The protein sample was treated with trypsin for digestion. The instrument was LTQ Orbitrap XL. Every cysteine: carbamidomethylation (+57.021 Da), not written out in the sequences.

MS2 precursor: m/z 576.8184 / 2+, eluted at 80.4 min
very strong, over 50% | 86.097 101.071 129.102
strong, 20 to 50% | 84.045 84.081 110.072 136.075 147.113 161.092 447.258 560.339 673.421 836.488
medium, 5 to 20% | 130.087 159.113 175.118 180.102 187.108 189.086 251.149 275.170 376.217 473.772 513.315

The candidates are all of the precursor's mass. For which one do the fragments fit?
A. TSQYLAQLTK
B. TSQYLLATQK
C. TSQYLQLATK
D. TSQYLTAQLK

TSQYLLATQK, labeled B. Series b and y, matched ions: 5 for A, 8 for B, 5 for C and 5 for D.

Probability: 99%
Fragment ions:
m/z 147.113: y1
m/z 275.170: y2
m/z 376.217: y3
m/z 447.258: y4
m/z 560.339: y5
m/z 673.421: y6
m/z 836.488: y7
m/z 189.086: b2
m/z 129.102: y1-H2O
m/z 130.087: y1-NH3
m/z 473.772: y8-H2O++
m/z 161.092: a2
m/z 84.045: Imm-Q-NH3
m/z 84.081: Imm-K-NH3
m/z 86.097: Imm-L/I
m/z 101.071: Imm-Q
m/z 136.075: Imm-Y